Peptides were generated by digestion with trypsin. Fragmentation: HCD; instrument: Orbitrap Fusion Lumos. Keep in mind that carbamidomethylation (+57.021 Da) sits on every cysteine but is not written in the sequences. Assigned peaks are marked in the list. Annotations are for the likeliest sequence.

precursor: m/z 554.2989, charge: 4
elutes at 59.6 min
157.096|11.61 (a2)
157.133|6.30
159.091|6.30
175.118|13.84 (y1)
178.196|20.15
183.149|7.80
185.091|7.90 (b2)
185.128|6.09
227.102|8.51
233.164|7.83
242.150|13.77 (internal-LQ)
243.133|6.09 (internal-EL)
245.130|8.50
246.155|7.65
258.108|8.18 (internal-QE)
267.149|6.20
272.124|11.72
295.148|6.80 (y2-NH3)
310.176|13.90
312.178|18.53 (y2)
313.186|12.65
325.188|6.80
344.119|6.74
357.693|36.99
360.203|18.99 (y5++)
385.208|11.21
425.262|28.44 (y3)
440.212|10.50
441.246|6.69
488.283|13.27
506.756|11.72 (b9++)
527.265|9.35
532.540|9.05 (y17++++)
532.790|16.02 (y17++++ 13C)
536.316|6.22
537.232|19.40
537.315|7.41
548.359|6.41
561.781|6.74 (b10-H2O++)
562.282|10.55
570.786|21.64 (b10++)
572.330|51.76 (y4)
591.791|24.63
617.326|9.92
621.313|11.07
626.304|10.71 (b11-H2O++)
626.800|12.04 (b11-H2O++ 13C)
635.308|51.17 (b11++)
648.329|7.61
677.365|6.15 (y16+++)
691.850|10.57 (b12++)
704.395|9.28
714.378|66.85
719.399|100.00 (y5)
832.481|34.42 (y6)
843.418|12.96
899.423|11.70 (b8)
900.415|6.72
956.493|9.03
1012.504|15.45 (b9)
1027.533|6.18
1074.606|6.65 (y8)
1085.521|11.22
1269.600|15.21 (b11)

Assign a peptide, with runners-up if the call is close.
SPNTDREVLQELIFFLHR, near certain